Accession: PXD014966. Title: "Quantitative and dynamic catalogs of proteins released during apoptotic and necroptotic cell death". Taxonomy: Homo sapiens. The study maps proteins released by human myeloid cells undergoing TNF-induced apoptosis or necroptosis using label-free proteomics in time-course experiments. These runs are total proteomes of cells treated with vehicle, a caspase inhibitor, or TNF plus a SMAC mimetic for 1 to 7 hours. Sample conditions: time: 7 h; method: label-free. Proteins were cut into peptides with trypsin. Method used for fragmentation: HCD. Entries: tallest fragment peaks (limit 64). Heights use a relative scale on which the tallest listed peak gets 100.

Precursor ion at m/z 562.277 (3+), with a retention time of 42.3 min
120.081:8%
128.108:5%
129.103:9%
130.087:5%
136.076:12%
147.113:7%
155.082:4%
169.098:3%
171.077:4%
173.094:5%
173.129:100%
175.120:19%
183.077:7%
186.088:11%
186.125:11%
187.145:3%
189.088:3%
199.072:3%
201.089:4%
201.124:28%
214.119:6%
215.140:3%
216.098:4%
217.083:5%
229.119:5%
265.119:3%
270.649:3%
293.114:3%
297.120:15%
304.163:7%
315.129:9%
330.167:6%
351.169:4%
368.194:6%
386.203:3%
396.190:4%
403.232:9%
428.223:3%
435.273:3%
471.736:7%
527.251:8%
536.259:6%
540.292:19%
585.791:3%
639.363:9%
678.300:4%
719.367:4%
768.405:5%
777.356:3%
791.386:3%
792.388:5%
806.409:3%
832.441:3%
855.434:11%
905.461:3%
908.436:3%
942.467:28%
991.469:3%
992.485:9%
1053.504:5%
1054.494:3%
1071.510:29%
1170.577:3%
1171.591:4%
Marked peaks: 173.094 = EA-28 internal | 173.129 = a2 | 175.120 = y1 | 183.077 = EA-18 internal | 186.088 = AN internal | 186.125 = NV-28 internal | 189.088 = ES-28 internal | 199.072 = ES-18 internal | 201.089 = EA internal | 201.124 = b2 | 214.119 = NV internal | 217.083 = ES internal | 229.119 = VE internal | 270.649 = y4^2 | 297.120 = EAN-18 internal | 304.163 = y2 | 315.129 = EAN internal | 330.167 = b3 | 386.203 = y3-17 | 403.232 = y3 | 428.223 = y7^2 | 471.736 = y8^2 | 527.251 = y9-18^2 | 536.259 = y9^2 | 540.292 = y4 | 585.791 = y10^2 | 639.363 = y5 | 768.405 = y6 | 855.434 = y7 | 942.467 = y8 | 1053.504 = y9-18 | 1071.510 = y9 | 1170.577 = y10
Plausible peptides: {"SIEANVESSEVHVER": "99%"}
Calculated mass: 1683.8064 Da
Intensity explained: 74%
Backbone bonds with an ion: 12 of 14
Protein match: Syntaxin-12 (STX12, Q86Y82)
Neutral mass: 1683.809 Da
Cleavage: one end was not made by the enzyme